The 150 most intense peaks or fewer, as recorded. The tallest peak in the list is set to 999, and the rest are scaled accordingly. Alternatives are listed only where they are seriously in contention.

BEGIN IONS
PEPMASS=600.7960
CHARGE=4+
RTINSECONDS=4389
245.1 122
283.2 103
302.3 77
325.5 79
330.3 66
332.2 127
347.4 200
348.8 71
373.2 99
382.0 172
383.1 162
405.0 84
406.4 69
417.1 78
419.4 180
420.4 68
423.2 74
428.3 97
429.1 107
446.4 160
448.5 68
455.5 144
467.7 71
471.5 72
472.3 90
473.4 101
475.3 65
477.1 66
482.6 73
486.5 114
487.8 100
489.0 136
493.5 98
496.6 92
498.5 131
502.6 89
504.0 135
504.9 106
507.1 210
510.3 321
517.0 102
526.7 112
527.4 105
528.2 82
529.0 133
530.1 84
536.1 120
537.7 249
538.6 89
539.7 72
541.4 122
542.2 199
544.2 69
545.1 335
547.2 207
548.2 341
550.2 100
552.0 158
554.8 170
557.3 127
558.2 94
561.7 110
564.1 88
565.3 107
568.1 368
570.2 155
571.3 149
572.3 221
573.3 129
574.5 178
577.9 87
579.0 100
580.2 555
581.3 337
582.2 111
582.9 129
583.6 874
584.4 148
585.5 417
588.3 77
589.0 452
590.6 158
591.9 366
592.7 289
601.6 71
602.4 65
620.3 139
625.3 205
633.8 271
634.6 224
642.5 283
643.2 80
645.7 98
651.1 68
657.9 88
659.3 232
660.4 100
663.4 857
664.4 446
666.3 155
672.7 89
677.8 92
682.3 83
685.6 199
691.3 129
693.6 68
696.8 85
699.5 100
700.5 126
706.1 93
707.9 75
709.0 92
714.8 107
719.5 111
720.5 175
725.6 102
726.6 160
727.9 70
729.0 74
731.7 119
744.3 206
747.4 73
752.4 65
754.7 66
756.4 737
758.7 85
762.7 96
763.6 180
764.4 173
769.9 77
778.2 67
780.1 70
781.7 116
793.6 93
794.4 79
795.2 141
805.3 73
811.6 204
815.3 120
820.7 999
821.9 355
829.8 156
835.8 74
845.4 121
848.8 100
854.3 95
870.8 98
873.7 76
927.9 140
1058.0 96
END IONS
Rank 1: VSVESSAVNTTLIVYDC[Propionamide]QKSDA [0.45]; else another sequence or form [0.55]
Identified fragments: 548.2 = y5 | 663.4 = y11^2+ | 1058.0 = y19^2+

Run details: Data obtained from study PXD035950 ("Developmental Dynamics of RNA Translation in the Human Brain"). Derived from Homo sapiens. The sample: material: neurons. enzyme=trypsin. MS/MS on LTQ Orbitrap Velos, fragmentation by CID. MS2 resolution: low (0.5 m/z tolerance).